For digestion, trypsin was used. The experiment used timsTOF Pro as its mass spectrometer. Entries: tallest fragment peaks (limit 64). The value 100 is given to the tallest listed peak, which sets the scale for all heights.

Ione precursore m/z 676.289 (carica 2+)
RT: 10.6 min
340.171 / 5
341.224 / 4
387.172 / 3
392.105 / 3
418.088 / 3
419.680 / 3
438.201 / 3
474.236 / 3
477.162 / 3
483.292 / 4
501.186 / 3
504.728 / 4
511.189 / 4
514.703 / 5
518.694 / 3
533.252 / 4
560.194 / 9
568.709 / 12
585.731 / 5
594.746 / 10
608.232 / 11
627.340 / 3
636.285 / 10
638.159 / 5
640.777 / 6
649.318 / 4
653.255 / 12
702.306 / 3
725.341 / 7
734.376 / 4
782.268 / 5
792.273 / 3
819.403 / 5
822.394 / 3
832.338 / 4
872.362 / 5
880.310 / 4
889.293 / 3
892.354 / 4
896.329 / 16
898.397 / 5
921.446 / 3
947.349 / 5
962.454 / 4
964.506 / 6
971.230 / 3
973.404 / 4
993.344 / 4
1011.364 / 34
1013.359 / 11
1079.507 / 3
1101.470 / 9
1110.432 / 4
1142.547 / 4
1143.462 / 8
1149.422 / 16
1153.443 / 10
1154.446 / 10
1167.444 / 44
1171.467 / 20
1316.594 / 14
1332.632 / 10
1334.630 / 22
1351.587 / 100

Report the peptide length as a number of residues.
12 residues in total.

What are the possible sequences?
ALGVDNEDDM[+15.9949]EK
Confidence: high

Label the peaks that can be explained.
341.224 (b4), 640.777 (y11^2), 653.255 (y5), 832.338 (y7-CH4SO), 896.329 (y7), 993.344 (y8-H2O), 1011.364 (y8), 1110.432 (y9), 1149.422 (y10-H2O), 1167.444 (y10)